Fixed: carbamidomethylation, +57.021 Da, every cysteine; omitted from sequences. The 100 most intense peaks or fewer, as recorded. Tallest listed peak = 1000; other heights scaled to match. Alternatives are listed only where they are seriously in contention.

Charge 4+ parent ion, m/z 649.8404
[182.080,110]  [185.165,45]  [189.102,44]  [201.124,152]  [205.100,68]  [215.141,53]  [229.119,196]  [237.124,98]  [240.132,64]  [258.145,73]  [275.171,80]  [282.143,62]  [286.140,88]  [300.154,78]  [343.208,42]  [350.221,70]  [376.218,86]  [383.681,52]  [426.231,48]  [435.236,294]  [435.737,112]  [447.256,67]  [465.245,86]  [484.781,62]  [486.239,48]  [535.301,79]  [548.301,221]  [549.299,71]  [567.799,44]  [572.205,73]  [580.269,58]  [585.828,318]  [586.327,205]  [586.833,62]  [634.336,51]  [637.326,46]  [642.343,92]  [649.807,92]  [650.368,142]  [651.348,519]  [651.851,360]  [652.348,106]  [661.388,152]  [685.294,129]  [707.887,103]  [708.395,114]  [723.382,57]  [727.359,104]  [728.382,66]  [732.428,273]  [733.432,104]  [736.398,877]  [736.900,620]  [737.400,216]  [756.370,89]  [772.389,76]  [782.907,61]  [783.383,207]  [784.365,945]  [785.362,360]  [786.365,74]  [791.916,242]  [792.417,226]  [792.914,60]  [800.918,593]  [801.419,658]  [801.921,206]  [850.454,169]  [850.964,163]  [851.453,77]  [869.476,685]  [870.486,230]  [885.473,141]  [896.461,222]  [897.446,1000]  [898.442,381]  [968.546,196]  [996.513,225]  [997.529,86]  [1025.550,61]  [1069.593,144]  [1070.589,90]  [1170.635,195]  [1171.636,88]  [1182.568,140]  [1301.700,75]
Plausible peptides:
1) VIHDNFGIVEGLMTTVHAITATQK picked at isotope +1 (75%)
2) VIHDNFGNVEGLMTTVHAITATQK (15%)
Observed mass: 2595.332 Da (M+1 peak)
Ions assigned (first sequence): 185.165 a2, 201.124 internal TV, 229.119 internal VE, 258.145 y2-NH3, 275.171 y2, 282.143 internal EGL-H2O, 286.140 internal VEG, 300.154 internal EGL, 350.221 b3, 376.218 y3, 383.681 b7-NH3++, 435.236 y8++, 435.737 y8++ 13C, 447.256 y4, 465.245 b4, 484.781 y9++, 535.301 y10++, 548.301 y5, 549.299 y5 13C, 585.828 y11++, 586.327 y11++ 13C, 586.833 y11++ 13C2, 642.343 y12-H2O++, 661.388 y6, 707.887 y13++, 732.428 y7, 733.432 y7 13C, 736.398 y14++, 736.900 y14++ 13C, 737.400 y14++ 13C2, 783.383 b7, 791.916 y15-H2O++, 792.417 y15-H2O++ 13C, 792.914 y15-H2O++ 13C2, 800.918 y15++, 801.419 y15++ 13C, 801.921 y15++ 13C2, 850.454 y16++, 869.476 y8, 870.486 y8 13C, 896.461 b8, 968.546 y9, 1069.593 y10, 1070.589 y10 13C, 1170.635 y11, 1171.636 y11 13C, 1301.700 y12

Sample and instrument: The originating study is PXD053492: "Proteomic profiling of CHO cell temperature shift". The sample comes from Cricetulus griseus. Sample conditions: strain: CHO-K1 (monoclonal antibody producing); material: cells; medium: SFM-II; treatment: 37 °C (no shift). The proteins underwent trypsin digestion. The peptide ions were fragmented by HCD; the mass spectrometer was Orbitrap Eclipse.